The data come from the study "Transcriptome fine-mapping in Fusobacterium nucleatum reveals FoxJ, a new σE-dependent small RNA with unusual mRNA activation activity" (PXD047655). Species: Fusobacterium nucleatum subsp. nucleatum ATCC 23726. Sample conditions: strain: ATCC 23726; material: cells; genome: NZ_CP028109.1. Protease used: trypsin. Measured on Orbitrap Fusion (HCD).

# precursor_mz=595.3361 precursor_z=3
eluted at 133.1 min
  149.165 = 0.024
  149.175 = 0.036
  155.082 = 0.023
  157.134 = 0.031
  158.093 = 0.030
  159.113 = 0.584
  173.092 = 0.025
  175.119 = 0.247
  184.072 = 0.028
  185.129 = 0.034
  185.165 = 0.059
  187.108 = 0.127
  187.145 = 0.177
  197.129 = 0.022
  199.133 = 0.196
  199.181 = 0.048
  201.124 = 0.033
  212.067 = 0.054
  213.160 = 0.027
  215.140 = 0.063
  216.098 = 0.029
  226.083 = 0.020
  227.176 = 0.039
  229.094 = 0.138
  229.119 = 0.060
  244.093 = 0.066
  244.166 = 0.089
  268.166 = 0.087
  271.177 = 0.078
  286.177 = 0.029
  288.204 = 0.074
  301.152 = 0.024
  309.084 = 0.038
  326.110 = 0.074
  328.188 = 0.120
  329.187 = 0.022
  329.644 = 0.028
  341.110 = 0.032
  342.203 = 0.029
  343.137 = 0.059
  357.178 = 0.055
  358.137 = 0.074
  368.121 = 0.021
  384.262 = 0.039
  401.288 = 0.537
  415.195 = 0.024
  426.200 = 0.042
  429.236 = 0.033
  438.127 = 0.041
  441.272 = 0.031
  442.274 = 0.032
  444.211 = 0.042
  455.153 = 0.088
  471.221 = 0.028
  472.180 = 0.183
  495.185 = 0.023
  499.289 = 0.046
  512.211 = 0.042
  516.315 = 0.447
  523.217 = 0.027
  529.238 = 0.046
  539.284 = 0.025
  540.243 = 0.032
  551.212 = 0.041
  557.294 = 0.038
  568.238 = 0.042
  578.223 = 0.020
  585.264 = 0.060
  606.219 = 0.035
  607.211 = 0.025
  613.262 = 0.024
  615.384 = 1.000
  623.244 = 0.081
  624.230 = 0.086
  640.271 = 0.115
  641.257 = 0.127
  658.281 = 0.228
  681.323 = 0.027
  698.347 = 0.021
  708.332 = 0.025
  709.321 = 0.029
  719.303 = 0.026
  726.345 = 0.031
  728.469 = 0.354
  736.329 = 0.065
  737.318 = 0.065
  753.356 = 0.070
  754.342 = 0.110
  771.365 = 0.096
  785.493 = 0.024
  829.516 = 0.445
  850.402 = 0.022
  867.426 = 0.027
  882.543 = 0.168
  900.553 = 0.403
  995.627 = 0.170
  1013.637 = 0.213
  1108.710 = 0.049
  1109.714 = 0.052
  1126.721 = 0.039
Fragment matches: 175.119: y1 +R | 288.204: y2 +I | 401.288: y3 +L | 516.315: y4 +D | 615.384: y5 +V | 728.469: y6 +I | 829.516: y7 +T | 900.553: y8 +A | 1013.637: y9 +L | 1126.721: y10 +I | 187.108: b2 +SV | 301.152: b3 +N | 415.195: b4 +N | 529.238: b5 +N | 658.281: b6 +E | 771.365: b7 +I | 158.093: y1-NH3 | 271.177: y2-NH3 | 384.262: y3-NH3 | 499.289: y4-NH3 | 882.543: y8-H2O | 995.627: y9-H2O | 1108.710: y10-H2O | 512.211: b5-NH3 | 640.271: b6-H2O | 641.257: b6-NH3 | 753.356: b7-H2O | 754.342: b7-NH3 | 867.426: b8-NH3 | 159.113: a2 | 155.082: int. AT-H2O | 157.134: int. LA-CO | 173.092: int. AT | 185.129: int. LA | 185.165: int. IV-CO | 187.145: int. TI-CO | 197.129: int. TI-H2O | 199.181: int. IL-CO | 201.124: int. DL-CO | 213.160: int. IV | 215.140: int. TI | 216.098: int. NE-CO | 226.083: int. NE-H2O | 227.176: int. IL | 229.094: int. NN | 229.119: int. DL | 244.093: int. NE | 268.166: int. LAT-H2O | 286.177: int. LAT | 328.188: int. IVD | 342.203: int. DLI | 343.137: int. NNN | 357.178: int. NEI | 358.137: int. NNE | 429.236: int. TIVD | 441.272: int. IVDL | 471.221: int. NNEI | 472.180: int. NNNE | 1109.714: y10-H2O isotope
Top candidate: SVNNNEILATIVDLIR
How sure: 99%
Other possibilities: n/a
PTMs: none | Elemental formula: C77H134N22O26 | Calculated monoisotopic mass: 1782.9840 Da | Precursor error: +1.4 ppm | Intensity explained: 81% | Cleavages seen: 14 of 15 | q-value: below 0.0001 | Source protein: DUF2207 domain-containing protein (HMPREF0397_0905, D5RCH0) | Protein positions: 318-333 | Organism: Fusobacterium nucleatum | Precursor neutral mass: 1782.986 Da | Residues the ladder does not order: S1-V2